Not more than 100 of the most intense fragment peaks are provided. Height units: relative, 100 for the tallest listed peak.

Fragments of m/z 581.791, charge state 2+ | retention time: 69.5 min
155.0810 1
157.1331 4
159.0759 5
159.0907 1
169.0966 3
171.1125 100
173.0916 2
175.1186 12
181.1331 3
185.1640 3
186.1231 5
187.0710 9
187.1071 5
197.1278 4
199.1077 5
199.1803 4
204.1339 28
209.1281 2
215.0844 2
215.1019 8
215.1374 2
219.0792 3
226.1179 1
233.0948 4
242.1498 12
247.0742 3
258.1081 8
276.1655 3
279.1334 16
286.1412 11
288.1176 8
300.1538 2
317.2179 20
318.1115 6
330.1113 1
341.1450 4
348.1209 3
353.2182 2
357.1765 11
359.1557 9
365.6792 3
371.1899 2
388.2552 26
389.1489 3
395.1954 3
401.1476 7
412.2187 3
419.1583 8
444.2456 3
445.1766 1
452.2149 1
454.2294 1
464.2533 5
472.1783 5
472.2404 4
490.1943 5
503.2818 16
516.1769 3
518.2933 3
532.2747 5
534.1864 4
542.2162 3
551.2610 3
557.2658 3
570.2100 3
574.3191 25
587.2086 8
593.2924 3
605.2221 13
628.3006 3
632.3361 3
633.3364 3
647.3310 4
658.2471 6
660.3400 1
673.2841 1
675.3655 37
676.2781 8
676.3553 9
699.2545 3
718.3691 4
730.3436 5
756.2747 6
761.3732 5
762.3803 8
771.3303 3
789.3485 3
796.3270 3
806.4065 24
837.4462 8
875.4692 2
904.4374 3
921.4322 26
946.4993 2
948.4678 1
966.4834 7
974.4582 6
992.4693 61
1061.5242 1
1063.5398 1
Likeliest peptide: AVADMTADALGK (confidence 99%)
PTMs: none; Elemental formula: C48H83N13O18S; Calculated monoisotopic mass: 1161.5700 Da; Backbone bonds with an ion: 9 of 11; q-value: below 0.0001; Protein: LysM domain protein (SPO2336, Q5LQZ6); Protein positions: 430-441; Observed mass: 1161.567 Da
Peak labels:
204.1339  y2
317.2179  y3
388.2552  y4
503.2818  y5
574.3191  y6
675.3655  y7
806.4065  y8
921.4322  y9
992.4693  y10
171.1125  b2
242.1498  b3
357.1765  b4
186.1231  y2-H2O
187.1071  y2-NH3
395.1954  y8-NH3 2+
452.2149  y9-H2O 2+
974.4582  y10-H2O
155.0810  internal-TA-H2O
159.0759  internal-AD-CO
173.0916  internal-TA
187.0710  internal-AD
215.0844  internal-MT-H2O
219.0792  internal-DM-CO
233.0948  internal-MT
247.0742  internal-DM
258.1081  internal-ADA
286.1412  internal-VAD
288.1176  internal-TAD
300.1538  internal-DAL
318.1115  internal-ADM
330.1113  internal-DMT-H2O
348.1209  internal-DMT
359.1557  internal-TADA
371.1899  internal-ADAL
419.1583  internal-ADMT

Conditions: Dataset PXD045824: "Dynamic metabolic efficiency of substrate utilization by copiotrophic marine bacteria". The study's record names Alteromonas macleodii and Ruegeria pomeroyi DSS-3. Sample conditions: strain: DSS-3; material: cells; medium: acetate. Protease: trypsin. MS instrument: Orbitrap Fusion.